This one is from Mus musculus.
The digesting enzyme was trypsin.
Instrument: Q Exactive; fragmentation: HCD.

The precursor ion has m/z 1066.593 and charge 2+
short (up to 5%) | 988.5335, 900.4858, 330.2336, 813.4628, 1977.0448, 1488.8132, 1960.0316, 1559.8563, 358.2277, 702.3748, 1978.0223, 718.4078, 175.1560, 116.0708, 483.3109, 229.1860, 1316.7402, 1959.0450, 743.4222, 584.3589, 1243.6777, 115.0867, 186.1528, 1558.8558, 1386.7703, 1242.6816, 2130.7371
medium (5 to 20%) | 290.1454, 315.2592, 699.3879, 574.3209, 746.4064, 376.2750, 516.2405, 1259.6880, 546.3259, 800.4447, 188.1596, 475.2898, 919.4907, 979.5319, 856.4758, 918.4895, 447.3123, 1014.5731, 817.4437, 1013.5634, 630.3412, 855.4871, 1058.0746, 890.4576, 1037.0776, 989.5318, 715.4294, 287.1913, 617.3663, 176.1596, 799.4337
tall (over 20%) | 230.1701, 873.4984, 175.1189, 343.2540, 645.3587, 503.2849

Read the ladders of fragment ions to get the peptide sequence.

Neutral precursor mass: 2131.171 Da, from m/z 1066.593 at charge 2+.

We read the y series from the C-terminus, starting from water plus a proton (19.018):
y1 175.1189: +156.1011 = R
y2 290.1454: +115.0265 = D
y4 516.2405: +226.0951 = a gap (could be E + P, in either order)
y5 873.4984: +357.2579 = K(+229.16)
y6 988.5335: +115.0351 = D
y ion 1386.7703: +398.2368 = an open gap
y ion 1558.8558: +172.0855 = a gap (could be A + T, in either order)
From the final y ion to the full peptide (MH+): 573.32 = an open gap

b series from the N-terminal end, starting value H+ (1.007):
b1 343.2540: +342.2467 = L/I with the terminal +229.16
b2 503.2849: +160.0309 = C(+57.02)
b3 574.3209: +71.0360 = A
b4 645.3587: +71.0378 = A
b5 746.4064: +101.0477 = T
b6 817.4437: +71.0373 = A
b7 918.4895: +101.0458 = T
b ion 1259.6880: +341.1985 = an open gap

Given the precursor mass, the b ion at 918.4895 and the y ion at 988.5335 break bonds that are 226.16 apart: a mass that would fit L/I + L/I

These singly charged ions give only part of the sequence: [TMT6plex]-LC[Carbamidomethyl]AATAT[226.16 Da]DK[TMT6plex][226.0951 Da]DR. I and L are not distinguished.

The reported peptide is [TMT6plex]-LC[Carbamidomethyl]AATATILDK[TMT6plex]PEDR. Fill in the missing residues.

226.16 = IL (calculated 226.168)
226.0951 = PE (calculated 226.095)
The peptide's calculated mass is 2131.171 Da.

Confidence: very high
Annotation: y1 175.1189; whole tag 230.1701; y2 290.1454; a1 315.2592; b1 343.2540; a2 475.2898; b2 503.2849; y4 516.2405; a3 546.3259; b3 574.3209; internal-K[TMT6plex]PE 584.3589; a4 617.3663; b4 645.3587; internal-DK[TMT6plex]PE 699.3879; a5 718.4078; b5 746.4064; b6-H2O 799.4337; b6 817.4437; y5-H2O 855.4871; y5-NH3 856.4758; y5 873.4984; b7-H2O 900.4858; b7 918.4895; b7 13C 919.4907; b14++ 979.5319; y6 988.5335; y6 13C 989.5318; b8-H2O 1013.5634; b8-H2O 13C 1014.5731; prec-NH3++ 1058.0746; b10 1259.6880; y10 1386.7703; y12 1558.8558; y12 13C 1559.8563